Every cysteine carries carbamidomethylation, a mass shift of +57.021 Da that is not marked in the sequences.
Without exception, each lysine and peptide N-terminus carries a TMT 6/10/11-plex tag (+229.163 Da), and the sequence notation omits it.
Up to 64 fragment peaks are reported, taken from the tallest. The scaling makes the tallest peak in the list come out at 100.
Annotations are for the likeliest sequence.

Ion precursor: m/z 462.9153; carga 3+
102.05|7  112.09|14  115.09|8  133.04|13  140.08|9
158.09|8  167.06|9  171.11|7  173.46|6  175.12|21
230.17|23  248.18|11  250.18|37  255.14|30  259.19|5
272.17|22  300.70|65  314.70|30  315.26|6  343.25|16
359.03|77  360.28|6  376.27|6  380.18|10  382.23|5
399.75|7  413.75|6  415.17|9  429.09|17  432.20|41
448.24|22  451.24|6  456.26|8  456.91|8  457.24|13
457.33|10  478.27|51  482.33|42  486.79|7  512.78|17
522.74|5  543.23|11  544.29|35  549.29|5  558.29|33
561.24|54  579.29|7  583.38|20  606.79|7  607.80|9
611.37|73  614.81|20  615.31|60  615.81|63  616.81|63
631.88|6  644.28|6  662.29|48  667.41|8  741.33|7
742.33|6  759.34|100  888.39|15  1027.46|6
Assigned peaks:
ion	m/z
y6	759.34
b3-NH3	611.37
y4	561.24
b6++	478.27
y5	662.29
b2-NH3	482.33
y3	432.20
b2++	250.18
b7++	558.29
y2-NH3	255.14
b3++	314.70
tag ion	230.17
y2	272.17
y1	175.12
b1	343.25
y7	888.39
immonium R-NH3	112.09
immonium C(cam)	133.04
precursor-NH3+++	457.24
y4-H2O	543.23
y6++	380.18
y3-NH3	415.17
y1-NH3	158.09
precursor-H2O+++	456.91
y6-H2O	741.33
immonium E	102.05
a1	315.26
b5++	413.75
y5-H2O	644.28
y8-NH3	1027.46
b7-H2O++	549.29
y8++	522.74
Suggested sequence: IREPTECPR
Estimated probability: 0.99
Alternatives: none found
Mods: only the fixed ones | Chemical formula: C55[13C]4H100N17[15N]O18S | Monoisotopic mass: 1385.7288 Da | Precursor error: -3.4 ppm | Share of listed intensity explained: 56% | Bonds covered: 8 of 8 | Protein: DNA replication licensing factor MCM4 (CTHT_0057150, G0SCG6) | Measured neutral mass: 1385.724 Da | Stretches of unproven order: none

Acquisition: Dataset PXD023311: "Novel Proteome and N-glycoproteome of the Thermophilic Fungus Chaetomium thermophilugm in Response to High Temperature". Sample from Thermochaetoides thermophila. Sample details: strain: CGMCC 3.17990; material: mycelium; medium: CCM medium; time: 3 days growth; temperature: 30, 50 and 55 °C mixed in one TMT set; fraction: 14. Digestion: trypsin. Recorded with HCD fragmentation (instrument: Q Exactive Plus).